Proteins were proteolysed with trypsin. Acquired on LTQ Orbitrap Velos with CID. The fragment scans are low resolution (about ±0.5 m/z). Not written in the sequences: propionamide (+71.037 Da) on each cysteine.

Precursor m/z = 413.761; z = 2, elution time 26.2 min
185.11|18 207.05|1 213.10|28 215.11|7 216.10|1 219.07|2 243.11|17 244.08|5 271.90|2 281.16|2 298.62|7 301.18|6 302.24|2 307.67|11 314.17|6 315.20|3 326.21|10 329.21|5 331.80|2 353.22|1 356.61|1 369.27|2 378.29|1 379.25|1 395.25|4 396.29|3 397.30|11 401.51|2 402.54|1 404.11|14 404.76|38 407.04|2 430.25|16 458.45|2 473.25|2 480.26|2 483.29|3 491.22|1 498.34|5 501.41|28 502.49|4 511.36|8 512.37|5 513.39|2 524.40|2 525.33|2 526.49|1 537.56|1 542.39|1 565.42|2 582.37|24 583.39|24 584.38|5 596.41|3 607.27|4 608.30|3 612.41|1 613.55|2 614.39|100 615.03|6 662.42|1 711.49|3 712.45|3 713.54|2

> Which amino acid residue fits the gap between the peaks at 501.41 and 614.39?
Spacing 112.98 -> leucine or isoleucine (L/I), residue mass 113.08.

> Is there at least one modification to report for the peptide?
None.

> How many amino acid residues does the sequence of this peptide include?
Residues: 8.

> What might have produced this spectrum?
IVIATPGR
Est. probability: 99%

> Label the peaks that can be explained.
185.11 a2, 213.10 b2, 215.11 y2-NH3, 307.67 y6++, 326.21 b3, 329.21 y3, 397.30 b4, 404.76 prec-H2O++, 430.25 y4, 483.29 y5-H2O, 498.34 b5, 501.41 y5, 502.49 y5 13C, 596.41 y6-H2O, 614.39 y6

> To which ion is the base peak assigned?
The m/z 614.39 peak is y6, meaning the last 6 residues (IATPGR), charge 1+.

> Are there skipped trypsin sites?
None were missed.

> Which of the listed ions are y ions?
y3, y4, y5 and y6.